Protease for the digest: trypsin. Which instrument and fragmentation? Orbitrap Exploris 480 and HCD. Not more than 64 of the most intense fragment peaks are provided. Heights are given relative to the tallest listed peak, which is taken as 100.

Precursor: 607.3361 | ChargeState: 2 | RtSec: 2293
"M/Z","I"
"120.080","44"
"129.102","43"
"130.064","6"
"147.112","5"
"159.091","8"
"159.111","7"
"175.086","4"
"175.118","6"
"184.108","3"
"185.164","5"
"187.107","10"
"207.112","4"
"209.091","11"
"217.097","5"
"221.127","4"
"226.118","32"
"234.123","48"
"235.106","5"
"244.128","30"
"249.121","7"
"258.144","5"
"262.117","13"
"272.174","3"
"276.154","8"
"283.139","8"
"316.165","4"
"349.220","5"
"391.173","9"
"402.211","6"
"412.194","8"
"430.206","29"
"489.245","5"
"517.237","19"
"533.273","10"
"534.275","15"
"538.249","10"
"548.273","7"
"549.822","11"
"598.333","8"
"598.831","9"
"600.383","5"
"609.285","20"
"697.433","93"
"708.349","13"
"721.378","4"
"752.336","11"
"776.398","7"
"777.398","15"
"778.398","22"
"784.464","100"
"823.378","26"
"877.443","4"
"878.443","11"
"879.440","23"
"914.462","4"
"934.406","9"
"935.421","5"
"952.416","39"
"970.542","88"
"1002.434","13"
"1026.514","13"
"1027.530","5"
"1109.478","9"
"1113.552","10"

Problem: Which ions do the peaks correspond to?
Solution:
175.118,y1
600.383,y5
697.433,y6
349.220,y6++
784.464,y7
970.542,y8
549.822,y9++
244.128,b2
430.206,b3
517.237,b4
226.118,b2-H2O
412.194,b3-H2O
402.211,a3
489.245,a4
598.333,parent-H2O++
159.091,imm. W
598.831,parent-H2O++ isotope

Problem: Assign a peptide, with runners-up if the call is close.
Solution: DKWSPALQIR
Estimated probability: 0.99
Close rivals: none
Probable second peptide in the scan: NFEDVAFDEK, charge 2, m/z 607.27; its peaks: y1 147.112, b2 262.117, y2 276.154, y4 538.249, y5 609.285, y6 708.349, y7 823.378, y8 952.416